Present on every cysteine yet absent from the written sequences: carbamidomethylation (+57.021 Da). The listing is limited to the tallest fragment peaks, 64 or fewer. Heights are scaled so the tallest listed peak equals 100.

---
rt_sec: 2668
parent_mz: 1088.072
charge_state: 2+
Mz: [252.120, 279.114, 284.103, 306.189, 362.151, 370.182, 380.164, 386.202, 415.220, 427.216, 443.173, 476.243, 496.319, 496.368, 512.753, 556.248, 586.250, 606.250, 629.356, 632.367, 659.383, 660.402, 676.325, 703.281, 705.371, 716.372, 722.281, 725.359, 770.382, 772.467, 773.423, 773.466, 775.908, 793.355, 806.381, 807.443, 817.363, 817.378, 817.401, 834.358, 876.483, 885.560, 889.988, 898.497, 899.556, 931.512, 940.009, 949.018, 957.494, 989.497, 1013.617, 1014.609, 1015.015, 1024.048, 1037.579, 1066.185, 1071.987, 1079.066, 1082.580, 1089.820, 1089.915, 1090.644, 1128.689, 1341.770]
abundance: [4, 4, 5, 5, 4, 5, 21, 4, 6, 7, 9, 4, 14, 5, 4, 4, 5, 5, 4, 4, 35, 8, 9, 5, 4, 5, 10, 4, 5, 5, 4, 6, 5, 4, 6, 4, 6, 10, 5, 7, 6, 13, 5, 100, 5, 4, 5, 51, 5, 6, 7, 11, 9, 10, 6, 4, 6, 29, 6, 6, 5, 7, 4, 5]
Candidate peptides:
1) MFTPEDITNLQLIYHLVK (0.99)
Theoretical neutral mass: 2174.1446 Da; Explained intensity: 57%; Backbone bonds with an ion: 10 of 17; Stretches of unproven order: M1-F2, P4-E5, D6-I7, T8-L10, H15-V17
Fragment matches: y15++ (898.497); y16++ (949.018); y5+ (659.383); p-H2O++ (1079.066); b3+ (380.164); y4+ (496.319); y7+ (885.560); b17++ (1015.015); int(TPED) (443.173); y8+ (1013.617); b7+ (834.358); b5+ (606.250); y15-NH3++ (889.988); b6-H2O+ (703.281); y6+ (772.467); y16-H2O++ (940.009); y11+ (1341.770); b2+ (279.114); b3-H2O+ (362.151)

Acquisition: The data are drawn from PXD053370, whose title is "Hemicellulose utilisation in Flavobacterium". The specimen is from Flavobacterium sp. F52. Sample details: material: whole cells; medium: minimal A medium with glucose. Enzyme: trypsin. Analysis was carried out on Orbitrap Fusion.